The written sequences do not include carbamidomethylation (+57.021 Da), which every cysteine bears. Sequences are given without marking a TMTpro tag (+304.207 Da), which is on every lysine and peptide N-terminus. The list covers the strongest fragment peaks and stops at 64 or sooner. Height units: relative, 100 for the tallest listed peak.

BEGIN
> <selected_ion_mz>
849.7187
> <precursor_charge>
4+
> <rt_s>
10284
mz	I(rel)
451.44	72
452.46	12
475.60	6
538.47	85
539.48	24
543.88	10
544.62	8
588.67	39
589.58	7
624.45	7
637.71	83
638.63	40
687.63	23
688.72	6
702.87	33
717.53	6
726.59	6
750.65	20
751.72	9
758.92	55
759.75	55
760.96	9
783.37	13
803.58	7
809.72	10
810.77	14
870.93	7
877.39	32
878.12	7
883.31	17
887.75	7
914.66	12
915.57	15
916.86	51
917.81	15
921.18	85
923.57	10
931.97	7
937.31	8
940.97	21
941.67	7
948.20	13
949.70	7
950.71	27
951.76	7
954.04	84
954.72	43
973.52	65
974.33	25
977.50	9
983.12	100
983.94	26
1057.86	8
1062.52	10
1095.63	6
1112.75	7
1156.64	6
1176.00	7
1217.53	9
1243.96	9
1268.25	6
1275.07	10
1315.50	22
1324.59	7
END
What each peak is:
451.44: y1
538.47: y2
637.71: y3
750.65: y4
726.59: y10++
783.37: y11++
940.97: y13++
475.60: b2
687.63: b4
758.92: b13++
916.86: b15++
973.52: b16++
588.67: b3 or b10++
452.46: y1 iso1
539.48: y2 iso1
638.63: y3 iso1
688.72: b4 iso1
751.72: y4 iso1
Best match: GILVASDSGAVELWELDENETLIVSK
ID confidence: near certain
Theoretical neutral mass: 3394.8369 Da
Bond coverage: 9 of 25
Neutral mass: 3394.846 Da
Order not shown by the fragments: G1-I2, L3-V4, A5-L13, W14-E15, D17-L22

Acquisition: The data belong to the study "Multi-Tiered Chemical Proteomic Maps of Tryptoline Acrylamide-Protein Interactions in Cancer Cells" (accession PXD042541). The sample was sourced from Homo sapiens. Sample details: strain: Ramos; material: cells. The digest was prepared with trypsin. Dissociation method: CID. Low-resolution MS/MS; allow 0.5 m/z on fragment masses.